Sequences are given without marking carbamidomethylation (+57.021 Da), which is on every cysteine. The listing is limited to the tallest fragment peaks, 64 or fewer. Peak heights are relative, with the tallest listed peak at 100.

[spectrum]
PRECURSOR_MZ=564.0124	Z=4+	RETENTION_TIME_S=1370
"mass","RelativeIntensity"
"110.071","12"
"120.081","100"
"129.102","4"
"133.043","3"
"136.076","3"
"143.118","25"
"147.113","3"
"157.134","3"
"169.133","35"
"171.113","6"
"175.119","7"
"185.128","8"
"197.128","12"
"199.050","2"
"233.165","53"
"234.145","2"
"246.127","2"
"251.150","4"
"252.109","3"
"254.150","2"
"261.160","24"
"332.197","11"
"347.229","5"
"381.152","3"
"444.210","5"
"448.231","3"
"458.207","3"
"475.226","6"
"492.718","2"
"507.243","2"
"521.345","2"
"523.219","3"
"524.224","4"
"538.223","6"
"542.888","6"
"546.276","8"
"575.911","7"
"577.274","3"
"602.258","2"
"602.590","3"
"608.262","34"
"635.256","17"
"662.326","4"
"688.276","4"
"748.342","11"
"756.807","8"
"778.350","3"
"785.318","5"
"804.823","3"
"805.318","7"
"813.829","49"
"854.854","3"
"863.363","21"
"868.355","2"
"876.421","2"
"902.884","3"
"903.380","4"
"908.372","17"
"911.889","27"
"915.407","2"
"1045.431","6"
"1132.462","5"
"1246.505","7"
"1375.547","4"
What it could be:
- FLAVPVGGHENSHCICGNER: 0.99
Calculated mass: 2252.0215 Da
Precursor error: -0.4 ppm
Intensity explained: 88%
Bond coverage: 16 of 19
Protein: Pregnancy zone protein (Pzp, Q61838)
Protein positions: 846-865
Measured neutral mass: 2252.020 Da
Termini: one end was not made by the enzyme
Residues the ladder does not order: F1-L2, G17-E19
Peak assignments: 175.119: y1 | 475.226: y4 | 635.256: y5 | 748.342: y6 | 908.372: y7 | 1045.431: y8 | 523.219: y8^2 | 1132.462: y9 | 1246.505: y10 | 1375.547: y11 | 688.276: y11^2 | 756.807: y12^2 | 785.318: y13^2 | 813.829: y14^2 | 542.888: y14^3 | 863.363: y15^2 | 575.911: y15^3 | 911.889: y16^2 | 608.262: y16^3 | 261.160: b2 | 332.197: b3 | 804.823: y14-H2O^2 | 805.318: y14-NH3^2 | 854.854: y15-NH3^2 | 902.884: y16-H2O^2 | 903.380: y16-NH3^2 | 233.165: a2 | 143.118: int(AV-CO) | 157.134: int(LA-CO) | 169.133: int(VP-CO) | 171.113: int(AV) | 185.128: int(LA) | 197.128: int(VP) | 252.109: int(GGH) | 254.150: int(PVG) | 381.152: int(HEN) | 448.231: int(PVGGH) | 577.274: int(PVGGHE) | 110.071: Imm-H | 120.081: Imm-F | 133.043: Imm-C(cam)

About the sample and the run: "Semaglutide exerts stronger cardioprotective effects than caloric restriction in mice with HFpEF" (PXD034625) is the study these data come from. The sample is from Mus musculus. Recorded for this sample: material: blood plasma. Proteins were cut into peptides with trypsin. The spectra were recorded with HCD fragmentation.